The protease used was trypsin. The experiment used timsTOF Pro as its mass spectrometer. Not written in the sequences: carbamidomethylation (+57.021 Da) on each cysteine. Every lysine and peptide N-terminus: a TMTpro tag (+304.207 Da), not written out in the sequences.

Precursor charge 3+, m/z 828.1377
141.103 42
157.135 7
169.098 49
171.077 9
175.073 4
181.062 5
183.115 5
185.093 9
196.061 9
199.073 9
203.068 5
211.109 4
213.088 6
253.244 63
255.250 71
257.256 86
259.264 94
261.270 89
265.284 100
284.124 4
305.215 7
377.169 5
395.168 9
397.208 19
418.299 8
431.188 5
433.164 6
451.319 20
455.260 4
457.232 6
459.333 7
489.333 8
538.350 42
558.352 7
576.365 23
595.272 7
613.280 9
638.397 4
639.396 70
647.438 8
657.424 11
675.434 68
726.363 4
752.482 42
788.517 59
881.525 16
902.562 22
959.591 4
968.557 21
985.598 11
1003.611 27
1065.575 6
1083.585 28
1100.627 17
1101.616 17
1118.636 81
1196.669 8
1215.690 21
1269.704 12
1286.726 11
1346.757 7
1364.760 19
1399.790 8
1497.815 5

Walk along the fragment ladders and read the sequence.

For the precursor at m/z 828.1377 in charge state 3+, the neutral mass is 2481.391 Da.

Here is the y series, read from the C-terminus and starting from water plus a proton (19.018):
y1 451.319: +432.301 = K(+304.21)
y2 538.350: +87.031 = S
y3 639.396: +101.046 = T
y4 752.482: +113.086 = L/I
y5 881.525: +129.043 = E
y6 968.557: +87.032 = S
y7 1083.585: +115.028 = D
y8 1196.669: +113.084 = L/I
y10 1364.760: +168.091 = a gap, perhaps A + P
How far from the last y ion to MH+? 1117.64 = unidentified residues

b ladder as read from the N-terminus, with a proton (1.007) as the base:
b1 418.299: +417.292 = L/I with the terminal +304.21
b2 489.333: +71.034 = A
b3 576.365: +87.032 = S
b4 675.434: +99.069 = V
b5 788.517: +113.083 = L/I
b6 902.562: +114.045 = N
b7 1003.611: +101.049 = T
b8 1118.636: +115.025 = D
b9 1215.690: +97.054 = P
b10 1286.726: +71.036 = A

Sequence matched: LASVLNTDPALDSELTSK (theoretical mass 2481.382 Da). The ladders do not distinguish L from I.

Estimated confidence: very high, 99%
Labelled peaks: y1 451.319 | y2 538.350 | y3 639.396 | y4 752.482 | y5 881.525 | y6 968.557 | y7 1083.585 | y8 1196.669 | y10 1364.760 | b1 418.299 | b2 489.333 | b3 576.365 | b4 675.434 | b5 788.517 | b6 902.562 | b7 1003.611 | b8 1118.636 | b9 1215.690 | b10 1286.726 | y7-H2O 1065.575 | y10-H2O 1346.757 | b3-H2O 558.352 | b4-H2O 657.424 | b7-H2O 985.598 | b8-H2O 1100.627 | b8-NH3 1101.616 | b10-NH3 1269.704 | b12-NH3 1497.815 | a4 647.438 | int(PA-CO) 141.103 | int(PA) 169.098 | int(DS-CO) 175.073 | int(DP-CO) 185.093 | int(DS) 203.068 | int(DP) 213.088 | int(DPA) 284.124 | int(DPAL) 397.208 | int(PALDSE) 613.280 | tag ion 305.215